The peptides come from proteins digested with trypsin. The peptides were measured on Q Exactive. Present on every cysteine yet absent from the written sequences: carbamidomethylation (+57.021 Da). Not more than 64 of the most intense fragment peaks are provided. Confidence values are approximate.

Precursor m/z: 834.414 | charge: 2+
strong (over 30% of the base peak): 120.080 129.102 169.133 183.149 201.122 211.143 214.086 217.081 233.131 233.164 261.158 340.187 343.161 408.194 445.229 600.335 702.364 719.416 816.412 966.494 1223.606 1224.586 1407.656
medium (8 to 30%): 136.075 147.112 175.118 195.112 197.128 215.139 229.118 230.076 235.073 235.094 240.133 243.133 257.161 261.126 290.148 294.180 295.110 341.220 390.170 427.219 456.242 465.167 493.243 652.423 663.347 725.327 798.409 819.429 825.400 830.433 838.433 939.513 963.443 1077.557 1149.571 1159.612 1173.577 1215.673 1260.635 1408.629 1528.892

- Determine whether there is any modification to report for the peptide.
  Yes, record oxidation on M3.

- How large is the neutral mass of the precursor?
  1666.813 Da, which is the difference m/z − 1.00728 multiplied by 2.

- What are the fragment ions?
  120.080 is imm(F), 217.081 is y2-H2O, 233.164 is a2, 235.094 is y2, 261.158 is b2, 340.187 is internal EPL, 408.194 is b3, 427.219 is y4-H2O, 445.229 is y4, 465.167 is internal M(+15.99)SET, 702.364 is y6, 725.327 is b6, 825.400 is precursor-H2O++, 830.433 is y7, 1173.577 is y10, 1223.606 is b10, 1260.635 is y11, 1407.656 is y12

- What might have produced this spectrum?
  1. LFM(+15.99)SETLQKEPLES (firm, 99%)